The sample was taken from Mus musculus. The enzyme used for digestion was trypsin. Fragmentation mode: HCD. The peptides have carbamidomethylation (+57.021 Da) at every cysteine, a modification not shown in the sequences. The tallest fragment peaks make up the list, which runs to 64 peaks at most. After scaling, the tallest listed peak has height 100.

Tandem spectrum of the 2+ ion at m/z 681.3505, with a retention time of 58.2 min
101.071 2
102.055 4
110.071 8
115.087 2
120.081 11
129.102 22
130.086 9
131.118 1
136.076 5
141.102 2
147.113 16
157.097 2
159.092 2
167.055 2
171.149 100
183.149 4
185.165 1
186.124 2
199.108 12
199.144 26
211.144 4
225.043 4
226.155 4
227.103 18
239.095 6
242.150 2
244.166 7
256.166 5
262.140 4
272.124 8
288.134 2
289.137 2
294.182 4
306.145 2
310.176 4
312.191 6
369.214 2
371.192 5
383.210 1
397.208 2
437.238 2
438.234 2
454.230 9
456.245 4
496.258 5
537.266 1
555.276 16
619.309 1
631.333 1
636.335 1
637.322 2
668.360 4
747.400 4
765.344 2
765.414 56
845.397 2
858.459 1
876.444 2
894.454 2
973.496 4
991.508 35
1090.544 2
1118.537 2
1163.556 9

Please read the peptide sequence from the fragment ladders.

Charge 2+ and m/z 681.3505 put the neutral mass of the precursor at 1360.686 Da.

Start at 19.018 (water plus a proton) and follow the y series from the C-terminus:
y1 147.113: +128.095 = K
y2 310.176: +163.063 = Y
y3 397.208: +87.032 = S
y4 454.230: +57.022 = G
y5 555.276: +101.046 = T
y6 668.360: +113.084 = L/I
y7 765.414: +97.054 = P
y8 894.454: +129.040 = E
y9 991.508: +97.054 = P
y11 1163.556: +172.048 = a gap (could be D + G, in either order)
Delta mass, final y ion to intact peptide (MH+): 198.14 = a mass that would fit V + V

Here is the b series, read from the N-terminus and starting from a proton (1.007):
b2 199.144: +198.137 = a mass that would fit V + V
b3 256.166: +57.022 = G
b4 371.192: +115.026 = D

Sequence with mass gaps: <gap 198.137>GDPEPLTGSYK. Mass does not tell L from I, so L stands for either.

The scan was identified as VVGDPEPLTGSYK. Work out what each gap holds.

VV accounts for the 198.137 gap (calc. 198.137).
Peptide mass: 1360.687 Da (calculated).

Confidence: 99%
Ion assignments: 147.113 (y1) | 310.176 (y2) | 397.208 (y3) | 454.230 (y4) | 555.276 (y5) | 668.360 (y6) | 765.414 (y7) | 383.210 (y7²⁺) | 894.454 (y8) | 991.508 (y9) | 496.258 (y9²⁺) | 1163.556 (y11) | 199.144 (b2) | 256.166 (b3) | 371.192 (b4) | 129.102 (y1-H2O) | 130.086 (y1-NH3) | 537.266 (y5-H2O) | 747.400 (y7-H2O) | 876.444 (y8-H2O) | 973.496 (y9-H2O) | 171.149 (a2) | 157.097 (int(VG)) | 183.149 (int(PL-CO)) | 199.108 (int(PE-CO)) | 211.144 (int(PL)) | 227.103 (int(PE)) | 272.124 (int(VGD)) | 294.182 (int(PLT-H2O)) | 312.191 (int(PLT)) | 369.214 (int(PLTG)) | 437.238 (int(PEPL)) | 456.245 (int(PLTGS)) | 619.309 (int(PLTGSY)) | 102.055 (imm(E)) | 136.076 (imm(Y))